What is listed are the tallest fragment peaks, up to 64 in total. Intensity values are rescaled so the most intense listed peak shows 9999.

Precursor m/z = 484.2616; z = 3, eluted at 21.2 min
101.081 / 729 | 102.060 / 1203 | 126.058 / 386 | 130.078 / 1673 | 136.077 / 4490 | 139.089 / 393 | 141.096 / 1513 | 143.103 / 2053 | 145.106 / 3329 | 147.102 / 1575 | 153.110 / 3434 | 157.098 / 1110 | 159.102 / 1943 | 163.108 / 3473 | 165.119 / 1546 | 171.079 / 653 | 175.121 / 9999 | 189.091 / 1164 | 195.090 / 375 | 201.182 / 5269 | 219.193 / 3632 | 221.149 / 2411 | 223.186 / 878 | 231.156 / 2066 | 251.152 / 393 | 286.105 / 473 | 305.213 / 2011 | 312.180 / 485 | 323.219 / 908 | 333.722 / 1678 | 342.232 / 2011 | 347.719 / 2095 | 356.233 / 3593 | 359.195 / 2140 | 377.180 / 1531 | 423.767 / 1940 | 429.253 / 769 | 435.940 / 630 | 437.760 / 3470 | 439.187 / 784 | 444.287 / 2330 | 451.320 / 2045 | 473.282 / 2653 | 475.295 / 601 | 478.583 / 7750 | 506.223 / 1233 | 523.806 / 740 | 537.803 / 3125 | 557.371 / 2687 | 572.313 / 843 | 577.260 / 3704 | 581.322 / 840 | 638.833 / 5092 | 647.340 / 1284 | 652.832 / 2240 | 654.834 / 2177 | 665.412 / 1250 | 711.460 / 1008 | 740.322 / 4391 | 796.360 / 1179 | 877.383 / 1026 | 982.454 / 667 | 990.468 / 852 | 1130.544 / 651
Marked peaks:
y1+: 175.121
y3+: 377.180
y3++: 189.091
y5+: 577.260
y6+: 740.322
y7+: 877.383
y8+: 990.468
b3+: 711.460
b3++: 356.233
b4++: 437.760
b6++: 537.803
b7++: 581.322
b8++: 638.833
b2-NH3+: 557.371
b3-NH3++: 347.719
b4-NH3++: 429.253
b7-H2O++: 572.313
precursor-NH3+++: 478.583
int. LH: 251.152
imm. Y: 136.077
whole tag: 305.213
First choice: [+304.2054]-RLHYEASDR - 80%; alternatively [+304.2054]-RLHYAESDR - 20%
Measured neutral mass: 1449.763 Da

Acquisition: The study's record names Lupinus albus and Lupinus mutabilis. Sample conditions: material: embryonic axes; time: 96 h in vitro culture; medium: Heller medium. Digestion of the proteins employed trypsin. Source instrument: Q Exactive.